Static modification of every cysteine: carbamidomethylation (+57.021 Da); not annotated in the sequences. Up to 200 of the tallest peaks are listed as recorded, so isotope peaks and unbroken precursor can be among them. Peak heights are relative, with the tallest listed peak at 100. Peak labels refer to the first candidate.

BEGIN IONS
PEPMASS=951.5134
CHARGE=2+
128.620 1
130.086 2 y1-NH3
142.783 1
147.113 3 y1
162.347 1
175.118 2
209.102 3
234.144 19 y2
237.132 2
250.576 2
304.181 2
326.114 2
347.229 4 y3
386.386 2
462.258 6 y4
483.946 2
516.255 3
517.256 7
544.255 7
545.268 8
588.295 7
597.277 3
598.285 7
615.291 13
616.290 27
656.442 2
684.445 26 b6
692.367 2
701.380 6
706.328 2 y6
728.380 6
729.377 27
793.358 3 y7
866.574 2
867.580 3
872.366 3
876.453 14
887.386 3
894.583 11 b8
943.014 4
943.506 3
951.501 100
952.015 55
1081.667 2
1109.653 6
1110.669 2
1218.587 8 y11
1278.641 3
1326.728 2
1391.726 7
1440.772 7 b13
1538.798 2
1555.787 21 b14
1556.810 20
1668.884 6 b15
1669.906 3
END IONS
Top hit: RLLSLTPLSQSEDDLSK
Conf.: 0.99
Could also be: none found
Theoretical neutral mass: 1901.0106 Da; Intensity explained: 24%; Cleavages seen: 8 of 16; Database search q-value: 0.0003; Protein: Probable hydroxyacid-oxoacid transhydrogenase, mitochondrial (LOC113496320, A0A7E5VSP0); Protein positions: 437-453; Species: Trichoplusia ni; Measured neutral mass: 1901.012 Da; Residues whose order the peaks leave open: R1-T6, P7-L8, S9-Q10, E12-D13

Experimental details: Species in the dataset: Spodoptera frugiperda and Trichoplusia ni. Conditions of this sample: strain: High Five; material: cells; extract: tryptic peptides, high pH reversed-phase prefractionated; method: MaxQuant Andromeda peak list, HCD FTMS. Digest: trypsin. The software merged each recognised isotope cluster into one peak at charge 1.